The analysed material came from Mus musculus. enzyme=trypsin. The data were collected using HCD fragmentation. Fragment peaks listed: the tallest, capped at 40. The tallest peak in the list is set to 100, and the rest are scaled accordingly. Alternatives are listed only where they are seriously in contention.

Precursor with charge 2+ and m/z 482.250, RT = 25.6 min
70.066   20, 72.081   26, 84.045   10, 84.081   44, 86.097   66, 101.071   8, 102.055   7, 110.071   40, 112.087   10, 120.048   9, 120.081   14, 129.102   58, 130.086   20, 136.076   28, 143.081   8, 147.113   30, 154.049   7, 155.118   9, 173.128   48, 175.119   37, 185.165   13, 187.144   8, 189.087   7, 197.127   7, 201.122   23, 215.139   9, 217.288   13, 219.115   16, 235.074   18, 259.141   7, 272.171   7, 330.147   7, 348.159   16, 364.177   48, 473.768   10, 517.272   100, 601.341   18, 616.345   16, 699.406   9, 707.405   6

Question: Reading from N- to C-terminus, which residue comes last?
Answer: The residue is arginine (R).

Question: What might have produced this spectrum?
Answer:
* LSM[Oxidation]VPSSAR (prob. 99%)

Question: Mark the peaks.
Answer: imm(P) = 70.066, imm(V) = 72.081, imm(L/I) = 86.097, imm(R-NH3) = 112.087, a2 = 173.128, y1 = 175.119, VP internal = 197.127, b2 = 201.122, SM[Oxidation] internal = 235.074, y5++ = 259.141, b3-H2O = 330.147, b3 = 348.159, y5 = 517.272, y6 = 616.345

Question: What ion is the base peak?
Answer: The peak at m/z 517.272 belongs to y5, i.e. the last 5 residues (PSSAR), charge 1+.

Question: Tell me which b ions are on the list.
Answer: b2 and b3.